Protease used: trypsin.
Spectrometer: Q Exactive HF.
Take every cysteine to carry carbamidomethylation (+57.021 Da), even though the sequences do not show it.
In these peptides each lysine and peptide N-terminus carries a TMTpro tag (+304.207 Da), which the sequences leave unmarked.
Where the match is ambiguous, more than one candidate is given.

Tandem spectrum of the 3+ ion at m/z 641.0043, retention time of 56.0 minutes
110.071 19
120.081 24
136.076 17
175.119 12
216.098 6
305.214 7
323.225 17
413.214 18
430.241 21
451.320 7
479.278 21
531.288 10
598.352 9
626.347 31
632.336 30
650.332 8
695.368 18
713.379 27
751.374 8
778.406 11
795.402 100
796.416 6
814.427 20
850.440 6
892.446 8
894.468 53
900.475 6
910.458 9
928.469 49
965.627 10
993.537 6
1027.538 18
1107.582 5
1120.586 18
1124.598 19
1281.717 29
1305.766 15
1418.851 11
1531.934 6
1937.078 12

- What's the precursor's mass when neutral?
  1919.991 Da, the result of (m/z minus 1.00728) times 3.

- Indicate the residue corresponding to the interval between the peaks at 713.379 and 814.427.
  Peak-to-peak difference 101.048; matches threonine (T), residue mass 101.048.

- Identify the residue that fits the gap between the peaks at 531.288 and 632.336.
  The observed gap, 101.048, agrees with the residue mass of threonine (T), 101.048.

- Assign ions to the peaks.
  120.08 -> F immonium, 136.08 -> Y immonium, 175.12 -> y1, 216.10 -> int(TN), 305.21 -> tag ion, 413.21 -> y4-NH3, 430.24 -> y4, 479.28 -> b2, 531.29 -> y5, 598.35 -> a3, 626.35 -> b3, 632.34 -> y6, 695.37 -> b4-H2O, 713.38 -> b4, 795.40 -> y7, 796.42 -> b5-H2O, 814.43 -> b5, 894.47 -> y8, 900.48 -> a6, 910.46 -> b6-H2O, 928.47 -> b6, 993.54 -> y9, 1027.54 -> b7, 1107.58 -> y10

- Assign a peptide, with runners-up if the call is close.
  - SSFSTNVVYTTPGTR (confident, 99%)

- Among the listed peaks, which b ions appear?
  b2, b3, b4, b5, b6 and b7.